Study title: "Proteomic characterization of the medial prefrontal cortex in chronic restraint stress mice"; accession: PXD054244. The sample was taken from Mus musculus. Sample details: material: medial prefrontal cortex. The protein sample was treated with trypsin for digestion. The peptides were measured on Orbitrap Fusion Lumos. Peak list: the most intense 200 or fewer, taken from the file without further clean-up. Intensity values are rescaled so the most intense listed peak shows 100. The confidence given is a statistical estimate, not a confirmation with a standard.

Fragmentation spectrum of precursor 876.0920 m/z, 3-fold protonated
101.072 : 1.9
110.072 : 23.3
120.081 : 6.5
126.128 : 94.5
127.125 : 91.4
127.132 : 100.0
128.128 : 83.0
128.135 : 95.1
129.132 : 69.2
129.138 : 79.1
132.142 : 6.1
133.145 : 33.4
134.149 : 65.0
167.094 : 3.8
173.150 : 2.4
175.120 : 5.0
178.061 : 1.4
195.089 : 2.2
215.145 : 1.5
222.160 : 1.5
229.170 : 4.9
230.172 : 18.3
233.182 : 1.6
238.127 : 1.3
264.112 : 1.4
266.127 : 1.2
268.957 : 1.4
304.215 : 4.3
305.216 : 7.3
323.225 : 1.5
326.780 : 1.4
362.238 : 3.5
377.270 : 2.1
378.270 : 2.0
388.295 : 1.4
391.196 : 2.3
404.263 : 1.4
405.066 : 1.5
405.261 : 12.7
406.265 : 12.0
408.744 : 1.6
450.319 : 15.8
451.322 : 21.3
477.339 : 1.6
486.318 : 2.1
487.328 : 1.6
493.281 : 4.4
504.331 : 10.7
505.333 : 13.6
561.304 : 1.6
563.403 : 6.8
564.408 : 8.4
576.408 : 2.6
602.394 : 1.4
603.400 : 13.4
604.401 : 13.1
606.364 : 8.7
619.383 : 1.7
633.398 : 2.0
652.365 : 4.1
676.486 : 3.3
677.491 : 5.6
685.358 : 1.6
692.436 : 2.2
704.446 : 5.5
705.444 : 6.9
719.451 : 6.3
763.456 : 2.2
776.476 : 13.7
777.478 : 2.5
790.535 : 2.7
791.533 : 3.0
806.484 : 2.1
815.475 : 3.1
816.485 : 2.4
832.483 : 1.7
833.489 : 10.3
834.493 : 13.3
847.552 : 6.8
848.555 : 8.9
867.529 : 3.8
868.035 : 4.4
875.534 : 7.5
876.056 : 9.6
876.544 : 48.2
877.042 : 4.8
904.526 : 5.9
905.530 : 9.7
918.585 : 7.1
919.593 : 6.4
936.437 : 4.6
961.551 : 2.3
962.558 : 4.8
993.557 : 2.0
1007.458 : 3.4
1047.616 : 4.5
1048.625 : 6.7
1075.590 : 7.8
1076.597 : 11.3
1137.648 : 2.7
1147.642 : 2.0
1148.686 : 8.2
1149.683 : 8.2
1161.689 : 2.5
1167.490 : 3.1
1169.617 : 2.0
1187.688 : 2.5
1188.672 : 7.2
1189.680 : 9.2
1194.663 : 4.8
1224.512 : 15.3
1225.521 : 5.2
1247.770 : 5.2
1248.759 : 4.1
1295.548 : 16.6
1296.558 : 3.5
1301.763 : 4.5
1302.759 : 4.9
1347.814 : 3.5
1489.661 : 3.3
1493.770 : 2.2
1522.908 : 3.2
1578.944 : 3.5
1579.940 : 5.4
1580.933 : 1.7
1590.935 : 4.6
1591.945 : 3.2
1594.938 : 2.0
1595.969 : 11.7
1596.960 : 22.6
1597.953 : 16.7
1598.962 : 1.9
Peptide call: (tmtpro)-GMLLGVFDGHAGC(cam)AC(cam)SQAVSER 0.99
Mods: a TMTpro tag on the N-terminus, carbamidomethylation on C13 and carbamidomethylation on C15 | Bond coverage: 15 of 21 | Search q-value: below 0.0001 | Source protein: [Pyruvate dehydrogenase [acetyl-transferring]]-phosphatase 1, mitochondrial (Pdp1, Q3UV70) | Residues: 137-158 | Residues the ladder does not order: V6-D8, C15-Q17, A18-V19, S20-E21
Labelled peaks: 101.07: imm Q, 110.07: imm H, 120.08: imm F, 126.13: reporter ion, 127.13: reporter ion, 127.13: reporter ion, 128.13: reporter ion, 128.14: reporter ion, 129.13: reporter ion, 129.14: reporter ion, 132.14: reporter ion, 133.15: reporter ion, 134.15: reporter ion, 175.12: y1+, 266.13: int GHA, 305.22: whole tag, 362.24: b1+, 391.20: y3+, 493.28: b2+, 561.30: y5+, 606.36: b3+, 719.45: b4+, 776.48: b5+, 777.48: b5+ isotope, 936.44: y8+, 1007.46: y9+, 1137.65: b8+, 1167.49: y10+, 1194.66: b9+, 1224.51: y11+, 1225.52: y11+ isotope, 1295.55: y12+, 1296.56: y12+ isotope, 1489.66: y14+
Probable second peptide in the scan: (tmtpro)-TVVTEAGNLLK(tmtpro), charge 2, m/z 877.04; its peaks: 451.32: y1+, 505.33: b2+, 564.41: y2+, 604.40: b3+, 677.49: y3+, 791.53: y4+, 834.49: b5+, 848.56: y5+, 905.53: b6+, 919.59: y6+, 962.56: b7+, 1076.60: b8+, 1149.68: y8+, 1189.68: b9+, 1248.76: y9+